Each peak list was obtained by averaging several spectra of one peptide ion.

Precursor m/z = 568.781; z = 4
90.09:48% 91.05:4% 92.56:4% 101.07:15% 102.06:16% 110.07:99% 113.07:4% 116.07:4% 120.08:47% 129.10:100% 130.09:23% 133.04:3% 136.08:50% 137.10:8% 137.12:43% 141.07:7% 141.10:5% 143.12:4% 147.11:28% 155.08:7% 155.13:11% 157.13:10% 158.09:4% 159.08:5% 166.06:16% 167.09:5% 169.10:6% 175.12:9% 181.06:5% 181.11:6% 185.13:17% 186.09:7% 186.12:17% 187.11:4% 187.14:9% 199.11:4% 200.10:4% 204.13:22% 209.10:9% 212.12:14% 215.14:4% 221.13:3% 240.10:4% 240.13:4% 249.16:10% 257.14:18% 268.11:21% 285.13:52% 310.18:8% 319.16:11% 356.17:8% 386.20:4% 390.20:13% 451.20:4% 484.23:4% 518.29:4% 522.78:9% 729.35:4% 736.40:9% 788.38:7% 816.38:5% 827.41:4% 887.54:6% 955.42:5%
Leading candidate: FHAGANVGCGRDHTLFAKADGK
P(correct): 0.90
Modified residues: none; Molecular formula: C98H150N32O29S; Matched intensity: 51%; Protein: Large ribosomal subunit protein bL27 (rpmA, P0A7L8); Residues: 45-66; Stretches of unproven order: F1-H2, G4-A5, N6-V7, G8-L15, F16-A17
Explained peaks:
y1-18	129.10
imm H	110.07
b2	285.13
imm F	120.08
y1	147.11
y1-17	130.09
y2	204.13
a2	257.14
y2-18	186.12
y4	390.20
y3	319.16
y7	736.40
b3	356.17
y15^2+	788.38
b5	484.23
y2-17	187.11
int. AKAD	386.20
y5	518.29
int. AGA	200.10

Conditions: The sample derives from Escherichia coli. Dissociation method: HCD.